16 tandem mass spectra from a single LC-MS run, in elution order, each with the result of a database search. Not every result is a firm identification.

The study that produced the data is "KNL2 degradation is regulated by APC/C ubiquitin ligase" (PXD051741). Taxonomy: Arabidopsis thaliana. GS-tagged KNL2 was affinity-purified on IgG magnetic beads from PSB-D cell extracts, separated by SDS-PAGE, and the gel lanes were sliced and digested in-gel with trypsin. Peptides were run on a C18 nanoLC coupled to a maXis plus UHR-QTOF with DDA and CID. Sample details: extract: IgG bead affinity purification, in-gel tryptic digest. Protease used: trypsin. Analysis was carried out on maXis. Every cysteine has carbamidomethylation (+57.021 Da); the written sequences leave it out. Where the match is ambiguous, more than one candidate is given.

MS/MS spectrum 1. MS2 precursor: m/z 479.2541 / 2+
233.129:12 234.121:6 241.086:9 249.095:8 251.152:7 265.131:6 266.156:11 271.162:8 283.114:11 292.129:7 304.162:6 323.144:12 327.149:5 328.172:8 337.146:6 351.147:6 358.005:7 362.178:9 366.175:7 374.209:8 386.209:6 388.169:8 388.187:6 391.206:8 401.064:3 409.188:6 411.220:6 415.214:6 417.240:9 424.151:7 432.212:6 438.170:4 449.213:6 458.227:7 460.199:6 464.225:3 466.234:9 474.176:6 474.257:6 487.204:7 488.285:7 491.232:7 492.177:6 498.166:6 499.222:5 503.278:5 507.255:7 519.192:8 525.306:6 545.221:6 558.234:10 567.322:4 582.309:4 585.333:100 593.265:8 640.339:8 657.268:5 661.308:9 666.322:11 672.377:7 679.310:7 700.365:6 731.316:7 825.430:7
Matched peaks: 304.162 = y2, 417.240 = y3, 488.285 = y4, 567.322 = y5-H2O, 585.333 = y5, 700.365 = y6
Plausible peptides:
1) EKDPALER [confident, 99%]

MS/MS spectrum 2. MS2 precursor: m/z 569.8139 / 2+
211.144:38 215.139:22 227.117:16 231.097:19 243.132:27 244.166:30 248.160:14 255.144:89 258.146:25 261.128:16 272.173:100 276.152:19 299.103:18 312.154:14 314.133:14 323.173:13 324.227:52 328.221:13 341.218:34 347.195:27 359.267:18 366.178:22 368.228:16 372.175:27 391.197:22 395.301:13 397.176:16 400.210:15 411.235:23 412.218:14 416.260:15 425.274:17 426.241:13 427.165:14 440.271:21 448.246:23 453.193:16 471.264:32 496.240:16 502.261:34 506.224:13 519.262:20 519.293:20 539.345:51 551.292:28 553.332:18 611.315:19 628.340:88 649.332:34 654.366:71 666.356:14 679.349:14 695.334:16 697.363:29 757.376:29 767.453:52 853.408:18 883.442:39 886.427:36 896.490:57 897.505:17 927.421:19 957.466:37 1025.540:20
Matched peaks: 215.139 = a2, 243.132 = b2, 372.175 = b3, 440.271 = y3, 539.345 = y4, 654.366 = y5, 767.453 = y6, 896.490 = y7, 1025.540 = y8
Plausible peptides:
1) LEELDVHKR [confident, 99%]

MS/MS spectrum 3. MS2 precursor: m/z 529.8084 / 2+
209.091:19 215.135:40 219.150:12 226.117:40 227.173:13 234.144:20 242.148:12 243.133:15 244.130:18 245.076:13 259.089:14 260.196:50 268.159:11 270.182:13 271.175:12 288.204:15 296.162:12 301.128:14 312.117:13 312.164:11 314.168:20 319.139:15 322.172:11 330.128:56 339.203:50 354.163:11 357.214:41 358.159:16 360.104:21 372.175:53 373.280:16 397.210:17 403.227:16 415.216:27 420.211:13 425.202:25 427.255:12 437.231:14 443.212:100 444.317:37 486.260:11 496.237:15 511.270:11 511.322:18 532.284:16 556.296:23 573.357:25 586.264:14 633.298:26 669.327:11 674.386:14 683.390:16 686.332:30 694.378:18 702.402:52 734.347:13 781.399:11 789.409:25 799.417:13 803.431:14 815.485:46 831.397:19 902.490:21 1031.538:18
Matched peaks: 226.117 = b2-H2O, 244.130 = b2, 260.196 = y2, 296.162 = internal-EAI-H2O, 312.117 = internal-EEA-H2O, 314.168 = internal-EAI, 330.128 = internal-EEA, 339.203 = b3-H2O, 354.163 = internal-LEE-H2O, 357.214 = b3, 372.175 = internal-LEE, 373.280 = y3, 427.255 = internal-EAII, 443.212 = internal-LEEA, 444.317 = y4, 573.357 = y5, 686.332 = b6, 702.402 = y6, 799.417 = b7, 815.485 = y7
Plausible peptides:
1) DKLEEAIIK [confident, 99%]

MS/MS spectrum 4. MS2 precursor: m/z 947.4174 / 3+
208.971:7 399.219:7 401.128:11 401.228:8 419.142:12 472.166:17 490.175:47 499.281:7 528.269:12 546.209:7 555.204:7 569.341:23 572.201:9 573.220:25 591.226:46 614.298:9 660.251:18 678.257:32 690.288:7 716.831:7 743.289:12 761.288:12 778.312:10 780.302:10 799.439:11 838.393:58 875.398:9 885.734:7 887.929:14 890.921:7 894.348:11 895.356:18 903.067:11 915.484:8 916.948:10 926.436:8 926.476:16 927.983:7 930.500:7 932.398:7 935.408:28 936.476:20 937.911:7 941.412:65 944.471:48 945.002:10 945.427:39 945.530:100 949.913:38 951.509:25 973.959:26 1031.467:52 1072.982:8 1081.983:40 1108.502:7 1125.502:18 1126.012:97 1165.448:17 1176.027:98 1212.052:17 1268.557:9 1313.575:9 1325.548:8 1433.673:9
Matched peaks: 401.128 = b4-H2O, 419.142 = b4, 472.166 = b5-H2O, 490.175 = b5, 573.220 = b6-H2O, 591.226 = b6, 660.251 = b7-H2O, 678.257 = b7, 716.831 = y13-NH3²⁺, 761.288 = b8-H2O, 838.393 = y15²⁺, 887.929 = y16²⁺, 895.356 = b18-NH3²⁺, 941.412 = precursor-H2O³⁺, 973.959 = y18²⁺, 1031.467 = y19²⁺, 1072.982 = y20-H2O²⁺, 1081.983 = y20²⁺, 1125.502 = y21²⁺, 1165.448 = b12, 1176.027 = y22²⁺
Plausible peptides:
1) DTSDATSTDN(deam)GVPESAEKPVQMETDSK [fairly confident, 85%]

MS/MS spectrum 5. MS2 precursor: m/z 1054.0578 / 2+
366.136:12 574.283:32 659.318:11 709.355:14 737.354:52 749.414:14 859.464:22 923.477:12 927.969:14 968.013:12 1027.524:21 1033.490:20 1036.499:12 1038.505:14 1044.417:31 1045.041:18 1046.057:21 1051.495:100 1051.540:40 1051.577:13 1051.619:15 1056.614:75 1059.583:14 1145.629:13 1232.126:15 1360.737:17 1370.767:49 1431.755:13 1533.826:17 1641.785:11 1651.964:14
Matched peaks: 574.283 = b5, 709.355 = a6, 737.354 = b6, 1045.041 = precursor-H2O²⁺, 1145.629 = y12, 1360.737 = b12, 1370.767 = y14, 1431.755 = b13, 1533.826 = y15
Plausible peptides:
1) PSLFEYPKPTTVATANTAAK [fairly confident, 90%]

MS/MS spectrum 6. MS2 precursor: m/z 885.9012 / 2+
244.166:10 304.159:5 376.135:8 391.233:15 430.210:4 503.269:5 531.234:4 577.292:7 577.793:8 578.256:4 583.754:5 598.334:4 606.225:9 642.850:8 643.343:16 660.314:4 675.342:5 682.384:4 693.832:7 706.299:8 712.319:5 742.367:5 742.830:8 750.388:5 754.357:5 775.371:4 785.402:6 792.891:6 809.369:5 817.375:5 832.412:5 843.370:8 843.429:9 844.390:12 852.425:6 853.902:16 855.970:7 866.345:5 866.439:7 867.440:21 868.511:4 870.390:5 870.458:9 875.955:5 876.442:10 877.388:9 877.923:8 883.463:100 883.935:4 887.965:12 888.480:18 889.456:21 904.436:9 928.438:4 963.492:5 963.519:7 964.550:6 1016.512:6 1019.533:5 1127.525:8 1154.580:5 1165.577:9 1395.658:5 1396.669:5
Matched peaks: 244.166 = y2, 376.135 = b3, 391.233 = y3, 606.225 = b5, 853.902 = precursor-CH4SO²⁺, 877.388 = precursor-NH3²⁺, 888.480 = y8-H2O, 889.456 = y8-NH3, 963.519 = y9, 1165.577 = y11, 1395.658 = y13, 1396.669 = y13 13C
Plausible peptides:
1) PMM(ox)TESDGETATLFPK [tentative, 45%]
2) PM(ox)MTESDGETATLFPK [doubtful, 20%]

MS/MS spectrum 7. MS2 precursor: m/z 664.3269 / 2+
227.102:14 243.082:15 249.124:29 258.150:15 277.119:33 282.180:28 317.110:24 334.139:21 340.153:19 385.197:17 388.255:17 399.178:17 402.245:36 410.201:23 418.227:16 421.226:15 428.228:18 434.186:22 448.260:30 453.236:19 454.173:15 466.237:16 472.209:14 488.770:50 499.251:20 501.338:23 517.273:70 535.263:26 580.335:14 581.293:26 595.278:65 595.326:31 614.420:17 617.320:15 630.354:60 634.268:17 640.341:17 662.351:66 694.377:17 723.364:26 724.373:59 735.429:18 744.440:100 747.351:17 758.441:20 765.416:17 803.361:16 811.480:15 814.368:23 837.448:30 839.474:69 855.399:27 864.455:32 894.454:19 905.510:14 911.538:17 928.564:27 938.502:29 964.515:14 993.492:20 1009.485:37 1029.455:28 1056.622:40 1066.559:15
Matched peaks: 243.082 = b2-H2O, 448.260 = y4, 595.326 = y5, 724.373 = y6, 837.448 = y7, 938.502 = y8, 1066.559 = y9
Plausible peptides:
1) EMQTLEFMGLK picked at isotope +1 [fairly confident, 90%]

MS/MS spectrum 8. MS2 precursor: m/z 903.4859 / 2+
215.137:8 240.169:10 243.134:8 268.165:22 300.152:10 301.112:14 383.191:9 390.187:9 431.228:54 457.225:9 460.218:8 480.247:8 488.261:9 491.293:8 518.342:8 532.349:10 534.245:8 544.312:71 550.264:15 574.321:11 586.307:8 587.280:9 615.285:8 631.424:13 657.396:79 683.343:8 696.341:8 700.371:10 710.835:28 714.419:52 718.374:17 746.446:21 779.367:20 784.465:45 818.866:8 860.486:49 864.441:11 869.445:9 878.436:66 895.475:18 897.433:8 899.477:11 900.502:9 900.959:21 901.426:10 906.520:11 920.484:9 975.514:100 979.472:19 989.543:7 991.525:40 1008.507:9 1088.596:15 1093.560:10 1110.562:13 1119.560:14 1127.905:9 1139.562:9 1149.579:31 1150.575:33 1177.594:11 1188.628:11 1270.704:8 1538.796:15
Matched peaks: 240.169 = a2, 268.165 = b2, 431.228 = b3, 544.312 = b4, 657.396 = b5, 714.419 = b6, 864.441 = y8, 979.472 = y9, 1149.579 = y11, 1150.575 = y11 13C, 1538.796 = y14
Plausible peptides:
1) (+26)-LQYLLGIDDSTATTLR [tentative, 40%]

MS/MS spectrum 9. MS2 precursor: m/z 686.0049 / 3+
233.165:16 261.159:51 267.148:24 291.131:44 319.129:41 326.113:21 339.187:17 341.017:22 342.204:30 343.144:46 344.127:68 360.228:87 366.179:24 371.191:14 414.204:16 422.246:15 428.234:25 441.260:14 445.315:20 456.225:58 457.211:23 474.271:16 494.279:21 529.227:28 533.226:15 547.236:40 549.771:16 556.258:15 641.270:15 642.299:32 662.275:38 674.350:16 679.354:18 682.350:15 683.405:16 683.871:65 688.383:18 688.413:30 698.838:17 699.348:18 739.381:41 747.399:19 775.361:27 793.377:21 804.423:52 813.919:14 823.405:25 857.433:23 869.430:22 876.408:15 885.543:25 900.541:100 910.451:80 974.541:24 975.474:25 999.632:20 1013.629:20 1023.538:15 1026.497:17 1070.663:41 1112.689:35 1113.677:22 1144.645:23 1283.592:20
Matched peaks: 291.131 = a2, 319.129 = b2, 371.191 = internal-IDAA, 414.204 = b3-H2O, 474.271 = y4, 529.227 = b4-H2O, 547.236 = b4, 642.299 = y13²⁺, 682.350 = y6, 698.838 = y14²⁺, 739.381 = y7, 823.405 = y8-NH3, 869.430 = y17²⁺, 1026.497 = y10, 1283.592 = y13
Plausible peptides:
1) (ac)-EFLDLIDAADATGHADIAR [doubtful, 35%]

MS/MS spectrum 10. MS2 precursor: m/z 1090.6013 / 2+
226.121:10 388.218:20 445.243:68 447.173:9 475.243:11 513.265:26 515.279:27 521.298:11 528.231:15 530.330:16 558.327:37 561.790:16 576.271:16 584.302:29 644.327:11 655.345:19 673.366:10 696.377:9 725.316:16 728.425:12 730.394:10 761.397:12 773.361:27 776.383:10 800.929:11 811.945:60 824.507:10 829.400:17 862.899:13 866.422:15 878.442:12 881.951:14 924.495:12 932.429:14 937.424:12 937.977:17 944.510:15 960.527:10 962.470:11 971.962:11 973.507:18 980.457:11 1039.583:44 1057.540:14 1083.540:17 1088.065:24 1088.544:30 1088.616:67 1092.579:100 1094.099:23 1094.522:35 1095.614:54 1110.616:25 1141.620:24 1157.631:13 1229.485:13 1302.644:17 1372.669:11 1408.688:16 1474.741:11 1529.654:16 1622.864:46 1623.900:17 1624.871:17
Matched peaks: 388.218 = b3, 445.243 = b4, 513.265 = internal-PTTGGV, 530.330 = a5, 558.327 = b5, 811.945 = y18²⁺, 1039.583 = y11, 1110.616 = y12, 1141.620 = b12, 1622.864 = y18
Plausible peptides:
1) (ac)-VFVGLPTTGGVAPAPAIAATEAK [tentative, 40%]

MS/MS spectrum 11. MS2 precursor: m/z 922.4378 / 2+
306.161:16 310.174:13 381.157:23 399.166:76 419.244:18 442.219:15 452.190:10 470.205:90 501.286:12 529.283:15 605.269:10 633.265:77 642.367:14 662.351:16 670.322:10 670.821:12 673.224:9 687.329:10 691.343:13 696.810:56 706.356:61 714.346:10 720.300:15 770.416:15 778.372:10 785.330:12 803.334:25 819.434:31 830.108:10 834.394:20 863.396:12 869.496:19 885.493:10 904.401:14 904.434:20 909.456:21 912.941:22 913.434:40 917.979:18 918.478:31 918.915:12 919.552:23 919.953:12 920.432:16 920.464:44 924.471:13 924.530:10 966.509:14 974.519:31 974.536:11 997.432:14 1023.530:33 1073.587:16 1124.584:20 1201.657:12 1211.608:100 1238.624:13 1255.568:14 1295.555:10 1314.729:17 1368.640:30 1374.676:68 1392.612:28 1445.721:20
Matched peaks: 306.161 = y2, 381.157 = b3-H2O, 399.166 = b3, 419.244 = y3, 452.190 = b4-H2O, 470.205 = b4, 605.269 = a5, 633.265 = b5, 706.356 = y6, 714.346 = y13-H2O²⁺, 720.300 = b6, 803.334 = b7-H2O, 819.434 = y7, 913.434 = precursor-H2O²⁺, 966.509 = y8, 1023.530 = y9, 1124.584 = y10, 1211.608 = y11, 1374.676 = y12, 1445.721 = y13
Plausible peptides:
1) (+26)-EGWAYSTGFISEAIMR [fairly confident, 90%]

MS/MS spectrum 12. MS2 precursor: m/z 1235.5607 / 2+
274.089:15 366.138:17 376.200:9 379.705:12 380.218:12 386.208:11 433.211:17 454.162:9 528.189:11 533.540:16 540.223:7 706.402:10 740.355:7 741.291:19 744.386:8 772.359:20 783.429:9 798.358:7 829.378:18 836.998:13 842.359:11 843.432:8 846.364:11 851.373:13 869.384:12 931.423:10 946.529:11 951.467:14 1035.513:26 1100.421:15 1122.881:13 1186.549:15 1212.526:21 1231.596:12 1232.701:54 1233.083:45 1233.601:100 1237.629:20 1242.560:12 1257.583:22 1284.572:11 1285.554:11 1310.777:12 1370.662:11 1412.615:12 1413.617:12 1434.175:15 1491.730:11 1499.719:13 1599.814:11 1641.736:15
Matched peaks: 741.291 = b6, 772.359 = y6, 829.378 = y7, 1100.421 = b9, 1186.549 = y10, 1257.583 = y11, 1284.572 = b11, 1370.662 = y12, 1412.615 = b12, 1413.617 = b12 13C, 1499.719 = y13, 1641.736 = b14
Plausible peptides:
1) FFDEAMMVELAQQTGDLHLQM(ox) [tentative, 45%]
2) FFDEAMMVELAQQTGDLH(ox)LQM [doubtful, 35%]

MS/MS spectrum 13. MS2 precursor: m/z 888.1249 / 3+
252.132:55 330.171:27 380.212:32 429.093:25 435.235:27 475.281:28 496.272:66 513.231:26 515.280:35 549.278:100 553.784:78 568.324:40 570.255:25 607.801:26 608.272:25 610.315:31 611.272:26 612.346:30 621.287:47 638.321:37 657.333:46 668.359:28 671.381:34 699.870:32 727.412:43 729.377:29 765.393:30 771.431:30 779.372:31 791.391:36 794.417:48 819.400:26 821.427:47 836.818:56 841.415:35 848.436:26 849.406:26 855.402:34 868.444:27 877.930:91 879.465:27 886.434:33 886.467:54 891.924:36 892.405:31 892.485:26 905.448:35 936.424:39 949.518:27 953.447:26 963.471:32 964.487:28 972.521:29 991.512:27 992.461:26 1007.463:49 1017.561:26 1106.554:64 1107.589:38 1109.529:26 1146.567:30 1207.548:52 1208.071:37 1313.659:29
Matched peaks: 612.346 = b5, 621.287 = y5, 727.412 = b13²⁺, 936.424 = y8, 1007.463 = y9, 1207.548 = y11
Plausible peptides:
1) RQLVDIVGSMLQIAEADSLEESTR picked at isotope +2 [tentative, 60%]

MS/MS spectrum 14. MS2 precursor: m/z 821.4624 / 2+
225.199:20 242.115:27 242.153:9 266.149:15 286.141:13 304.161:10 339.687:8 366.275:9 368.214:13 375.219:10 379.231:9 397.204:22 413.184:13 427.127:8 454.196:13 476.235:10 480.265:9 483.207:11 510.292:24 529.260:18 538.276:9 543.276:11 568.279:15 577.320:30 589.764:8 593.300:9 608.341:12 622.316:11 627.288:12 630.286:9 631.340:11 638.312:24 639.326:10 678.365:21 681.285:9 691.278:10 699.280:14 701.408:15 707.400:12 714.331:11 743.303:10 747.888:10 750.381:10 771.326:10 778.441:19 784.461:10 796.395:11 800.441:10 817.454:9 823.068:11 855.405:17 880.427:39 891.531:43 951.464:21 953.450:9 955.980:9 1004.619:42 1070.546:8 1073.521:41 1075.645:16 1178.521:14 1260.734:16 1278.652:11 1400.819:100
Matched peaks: 242.115 = b2, 454.196 = b4, 510.292 = internal-PDLAI, 608.341 = y5, 638.312 = b6, 707.400 = y6, 778.441 = y7, 891.531 = y8, 1004.619 = y9, 1075.645 = y10, 1400.819 = y13
Plausible peptides:
1) (+26)-SQPDLAILAVNTFVK [fairly confident, 90%]

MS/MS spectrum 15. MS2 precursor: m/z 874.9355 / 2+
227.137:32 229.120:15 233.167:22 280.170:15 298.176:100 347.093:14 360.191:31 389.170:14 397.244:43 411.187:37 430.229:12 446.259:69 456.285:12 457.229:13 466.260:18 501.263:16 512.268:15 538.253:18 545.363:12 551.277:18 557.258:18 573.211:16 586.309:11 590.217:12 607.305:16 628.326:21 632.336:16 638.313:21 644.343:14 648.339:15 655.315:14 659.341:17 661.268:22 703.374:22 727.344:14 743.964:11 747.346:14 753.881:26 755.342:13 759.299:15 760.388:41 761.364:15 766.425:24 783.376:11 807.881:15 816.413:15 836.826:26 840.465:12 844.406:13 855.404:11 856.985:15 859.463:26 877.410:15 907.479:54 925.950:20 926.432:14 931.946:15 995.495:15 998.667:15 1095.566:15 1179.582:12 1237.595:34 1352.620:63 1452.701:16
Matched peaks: 227.137 = b2, 298.176 = b3, 397.244 = b4, 446.259 = y4, 512.268 = b5, 551.277 = b6-H2O, 632.336 = y5, 638.313 = b7-H2O, 703.374 = y6, 760.388 = y7, 1237.595 = y11, 1352.620 = y12
Plausible peptides:
1) (ac)-LAAVDGSWFGAWGLEK [fairly confident, 90%]

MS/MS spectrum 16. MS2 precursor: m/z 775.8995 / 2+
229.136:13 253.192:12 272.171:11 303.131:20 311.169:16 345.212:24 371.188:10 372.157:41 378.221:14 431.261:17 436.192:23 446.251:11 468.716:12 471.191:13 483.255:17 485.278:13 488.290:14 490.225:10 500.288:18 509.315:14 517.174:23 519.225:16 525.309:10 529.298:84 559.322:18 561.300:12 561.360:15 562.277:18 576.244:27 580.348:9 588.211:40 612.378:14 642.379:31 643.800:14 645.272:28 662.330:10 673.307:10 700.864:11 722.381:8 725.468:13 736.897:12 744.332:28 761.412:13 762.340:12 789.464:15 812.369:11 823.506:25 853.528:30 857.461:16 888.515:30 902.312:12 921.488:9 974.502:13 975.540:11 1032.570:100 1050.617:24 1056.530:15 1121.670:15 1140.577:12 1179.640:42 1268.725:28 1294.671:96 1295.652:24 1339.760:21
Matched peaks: 229.136 = a2, 345.212 = y3, 372.157 = b3, 519.225 = b4, 529.298 = y5, 576.244 = b5, 642.379 = y6, 645.272 = b6-H2O, 744.332 = b7-H2O, 762.340 = b7, 789.464 = y7, 888.515 = y8, 975.540 = y9, 1032.570 = y10, 1179.640 = y11, 1294.671 = y12
Plausible peptides:
1) (+26)-VMDFGSVFLPSPTK [fairly confident, 90%]